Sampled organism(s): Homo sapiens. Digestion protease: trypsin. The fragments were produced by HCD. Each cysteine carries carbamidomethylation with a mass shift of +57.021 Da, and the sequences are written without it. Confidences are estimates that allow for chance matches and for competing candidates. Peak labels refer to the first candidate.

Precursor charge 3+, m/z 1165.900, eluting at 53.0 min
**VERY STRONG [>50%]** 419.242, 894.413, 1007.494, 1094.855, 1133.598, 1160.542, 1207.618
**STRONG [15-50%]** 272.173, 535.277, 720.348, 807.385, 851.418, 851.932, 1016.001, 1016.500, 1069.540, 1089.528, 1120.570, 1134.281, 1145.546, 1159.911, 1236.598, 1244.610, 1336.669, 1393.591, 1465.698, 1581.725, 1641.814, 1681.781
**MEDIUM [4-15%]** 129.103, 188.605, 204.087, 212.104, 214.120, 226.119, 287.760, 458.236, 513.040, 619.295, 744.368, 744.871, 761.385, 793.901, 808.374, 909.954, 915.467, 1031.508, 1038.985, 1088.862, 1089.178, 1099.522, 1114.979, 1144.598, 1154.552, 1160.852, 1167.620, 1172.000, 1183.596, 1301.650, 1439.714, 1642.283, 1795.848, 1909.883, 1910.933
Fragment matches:
NP internal	212.104
b2	214.120
y2	272.173
y3	419.242
b6	619.295
b7	720.348
b13(2+)	744.368
b13(2+) isotope	744.871
b14(2+)	793.901
y6	807.385
b15(2+)	851.418
y7	894.413
y8	1007.494
b18(2+)	1016.001
b18(2+) isotope	1016.500
y28(3+)	1094.855
y9	1120.570
p-H2O(3+)	1159.911
y10	1207.618
b22-NH3(2+)	1236.598
b11	1244.610
b23(2+)	1301.650
y11	1336.669
y12	1465.698
y28(2+)	1641.814
y14	1681.781
y16	1909.883
Candidate: VNPNGHTYTFIDKVDLTDEESLLSSWDFPR
ID confidence: confident, 99%
PTMs: none; Bond coverage: 17 of 29; Protein: Melanoma-associated antigen B2 (MAGEB2, O15479); Organism: Homo sapiens; Precursor neutral mass: 3494.678 Da; Residues the ladder does not order: V1-N2, P3-H6, Y8-I11, D12-K13, T17-D18, S25-D27, P29-R30